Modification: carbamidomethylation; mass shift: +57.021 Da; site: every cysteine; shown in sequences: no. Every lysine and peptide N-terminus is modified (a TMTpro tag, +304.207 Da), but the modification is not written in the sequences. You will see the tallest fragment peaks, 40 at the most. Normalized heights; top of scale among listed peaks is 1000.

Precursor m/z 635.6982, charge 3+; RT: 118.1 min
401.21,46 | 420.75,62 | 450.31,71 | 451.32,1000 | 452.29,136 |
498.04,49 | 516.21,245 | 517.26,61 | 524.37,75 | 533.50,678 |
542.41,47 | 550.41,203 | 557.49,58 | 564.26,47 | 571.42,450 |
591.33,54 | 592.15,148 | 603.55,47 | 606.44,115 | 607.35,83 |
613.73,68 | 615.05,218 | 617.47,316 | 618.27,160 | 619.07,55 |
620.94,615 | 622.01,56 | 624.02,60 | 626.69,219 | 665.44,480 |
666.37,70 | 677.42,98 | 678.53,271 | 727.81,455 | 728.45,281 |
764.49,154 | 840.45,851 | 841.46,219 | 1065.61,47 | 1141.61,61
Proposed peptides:
* VCLYPGFVDVK	high
Mods: only the fixed ones; Calculated monoisotopic mass: 1904.0727 Da; Precursor error: +0.0 ppm; Share of listed intensity explained: 74%; Bond coverage: 8 of 10; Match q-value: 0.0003; Species: Homo sapiens; Precursor neutral mass: 1904.073 Da; Residues whose order the peaks leave open: V1-C2, P5-G6
Interpreted peaks:
401.21,46 [?] | 420.75,62 [b4++] | 450.31,71 [?] | 451.32,1000 [y1] | 452.29,136 [y1 isotope] |
498.04,49 [b6++] | 516.21,245 [?] | 517.26,61 [?] | 524.37,75 [y7-H2O++] | 533.50,678 [y7++] |
542.41,47 [?] | 550.41,203 [y2] | 557.49,58 [?] | 564.26,47 [b2] | 571.42,450 [b7++] |
591.33,54 [?] | 592.15,148 [?] | 603.55,47 [?] | 606.44,115 [?] | 607.35,83 [?] |
613.73,68 [?] | 615.05,218 [y8++] | 617.47,316 [?] | 618.27,160 [?] | 619.07,55 [?] |
620.94,615 [b8++] | 622.01,56 [?] | 624.02,60 [?] | 626.69,219 [?] | 665.44,480 [y3] |
666.37,70 [y3 isotope] | 677.42,98 [b3] | 678.53,271 [b9++] | 727.81,455 [b10++] | 728.45,281 [?] |
764.49,154 [y4] | 840.45,851 [b4] | 841.46,219 [b4 isotope] | 1065.61,47 [y7] | 1141.61,61 [b7]

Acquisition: The sample is from Homo sapiens. Sample details: strain: HEK293; material: streptavidin pulldown of cell lysate; extract: biotinylated proteins (BASU proximity labelling, streptavidin enrichment); mixed conditions: ZIKV sfRNA-BoxB or control RNA motif, Zika virus or mock infection. Digestion protease: trypsin. Acquisition: CID on Q Exactive HF. Fragment masses are of low resolution, good to about 0.5 m/z.